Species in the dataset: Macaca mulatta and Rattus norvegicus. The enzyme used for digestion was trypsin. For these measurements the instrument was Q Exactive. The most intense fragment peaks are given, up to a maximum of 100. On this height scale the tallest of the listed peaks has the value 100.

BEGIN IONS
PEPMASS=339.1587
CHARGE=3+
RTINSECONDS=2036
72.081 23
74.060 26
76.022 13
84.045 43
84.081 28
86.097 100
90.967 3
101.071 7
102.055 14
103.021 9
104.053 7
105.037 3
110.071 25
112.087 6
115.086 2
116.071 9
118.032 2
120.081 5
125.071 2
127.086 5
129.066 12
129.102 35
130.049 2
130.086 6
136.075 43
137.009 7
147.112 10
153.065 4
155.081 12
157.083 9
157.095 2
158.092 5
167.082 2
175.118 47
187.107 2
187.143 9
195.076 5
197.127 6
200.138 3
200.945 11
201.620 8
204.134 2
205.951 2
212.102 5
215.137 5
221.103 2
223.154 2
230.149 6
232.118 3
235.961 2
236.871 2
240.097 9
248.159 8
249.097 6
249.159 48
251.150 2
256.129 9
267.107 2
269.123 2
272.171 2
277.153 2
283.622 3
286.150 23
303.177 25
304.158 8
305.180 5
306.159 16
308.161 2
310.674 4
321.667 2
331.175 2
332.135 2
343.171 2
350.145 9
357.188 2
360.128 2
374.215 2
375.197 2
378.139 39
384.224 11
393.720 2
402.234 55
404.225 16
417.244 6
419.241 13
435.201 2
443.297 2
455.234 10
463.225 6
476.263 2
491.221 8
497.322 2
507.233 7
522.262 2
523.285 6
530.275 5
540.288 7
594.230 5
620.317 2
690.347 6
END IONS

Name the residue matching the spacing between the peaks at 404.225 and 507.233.
The spacing comes out at 103.008. That corresponds to cysteine (C), residue mass 103.009.

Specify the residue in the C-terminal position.
That is arginine (R).

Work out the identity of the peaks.
74.060 (imm T), 84.045 (imm E-18), 86.097 (imm L/I), 101.071 (imm Q), 102.055 (a1), 110.071 (imm H), 112.087 (imm R-17), 158.092 (y1-17), 175.118 (y1), 286.150 (y2-17), 303.177 (y2), 378.139 (b3-18), 404.225 (y3), 435.201 (y7-17^2), 491.221 (b4-18), 507.233 (y4), 594.230 (b5-18), 620.317 (y5)

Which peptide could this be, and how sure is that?
EEHLCTQR
ID confidence: almost certain

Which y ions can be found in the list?
y1, y2, y3, y4 and y5.